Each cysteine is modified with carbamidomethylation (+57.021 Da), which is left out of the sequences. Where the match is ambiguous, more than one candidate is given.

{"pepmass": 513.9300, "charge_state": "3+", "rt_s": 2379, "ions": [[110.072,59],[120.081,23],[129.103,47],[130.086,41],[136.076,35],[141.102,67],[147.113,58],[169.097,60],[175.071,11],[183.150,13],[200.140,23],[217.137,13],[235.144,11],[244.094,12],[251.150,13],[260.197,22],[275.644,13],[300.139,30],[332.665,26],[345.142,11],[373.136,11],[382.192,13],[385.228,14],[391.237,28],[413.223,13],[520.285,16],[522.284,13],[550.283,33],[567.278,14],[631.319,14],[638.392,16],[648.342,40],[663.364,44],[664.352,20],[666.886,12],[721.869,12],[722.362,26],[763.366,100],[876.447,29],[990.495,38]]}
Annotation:
- 763.366: y6
- 141.102: a2
- 169.097: b2
- 110.072: imm(H)
- 147.113: y1
- 129.103: y1-H2O
- 130.086: y1-NH3
- 648.342: y5
- 990.495: y8
- 550.283: b5
- 300.139: b3
- 876.447: y7
- 391.237: y3
- 332.665: b6^2+
- 260.197: y2
- 520.285: y4
- 631.319: y5-NH3
- 385.228: a4
- 275.644: b5^2+
- 251.150: internal LH
- 413.223: b4
- 382.192: y6^2+
- 522.284: a5
- 244.094: internal DQ
- 721.869: y12^2+
- 373.136: internal DQE
Best candidate: PAMLHNIDQEMLK
Est. probability: 90%
Other candidates: none
Modified residues: none; Formula: C66H110N18O20S2; Theoretical neutral mass: 1538.7585 Da; Precursor error: +6.3 ppm; Explained intensity: 75%; Cleavages seen: 12 of 12; Organism: Homo sapiens; Measured neutral mass: 1538.768 Da; Order taken from the database: none

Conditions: Sample: Homo sapiens. Fragmentation = HCD.